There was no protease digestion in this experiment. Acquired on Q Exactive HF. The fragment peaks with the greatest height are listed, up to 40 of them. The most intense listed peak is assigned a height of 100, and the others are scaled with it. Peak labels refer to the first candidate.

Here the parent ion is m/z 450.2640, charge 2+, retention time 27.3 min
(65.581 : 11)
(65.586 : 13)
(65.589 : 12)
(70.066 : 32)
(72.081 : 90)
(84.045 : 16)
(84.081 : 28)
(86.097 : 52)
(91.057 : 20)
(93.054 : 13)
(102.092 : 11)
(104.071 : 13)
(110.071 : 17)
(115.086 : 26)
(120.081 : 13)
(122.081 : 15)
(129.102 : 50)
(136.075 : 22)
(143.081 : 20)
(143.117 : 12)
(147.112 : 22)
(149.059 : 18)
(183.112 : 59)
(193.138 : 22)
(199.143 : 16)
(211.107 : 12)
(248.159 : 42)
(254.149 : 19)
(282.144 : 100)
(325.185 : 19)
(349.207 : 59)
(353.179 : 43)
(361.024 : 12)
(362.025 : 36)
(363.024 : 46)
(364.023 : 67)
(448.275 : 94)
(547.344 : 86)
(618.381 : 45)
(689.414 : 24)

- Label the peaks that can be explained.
  - 147.112: y1 +K
- 248.159: y2 +T
- 349.207: y3 +T
- 448.275: y4 +V
- 547.344: y5 +V
- 618.381: y6 +A
- 689.414: y7 +A
- 211.107: b2 +[-17.0265]-QV
- 282.144: b3 +A
- 353.179: b4 +A
- 129.102: y1-H2O
- 84.045: a1
- 183.112: a2
- 254.149: a3
- 325.185: a4
- 115.086: int. AA-CO
- 143.081: int. AA
- 199.143: int. VV
- 72.081: immonium V
- 84.081: immonium K-NH3

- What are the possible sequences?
  [-17.0265]-QVAAVVTTK [near certain]

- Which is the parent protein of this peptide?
  Monocarboxylate transporter 5 (SLC16A4, O15374), residues 130 to 138.

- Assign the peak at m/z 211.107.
  The peak at m/z 211.107 is assigned to b2, which represents the first 2 residues (QV), charge 1+.

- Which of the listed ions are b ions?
  b2, b3 and b4.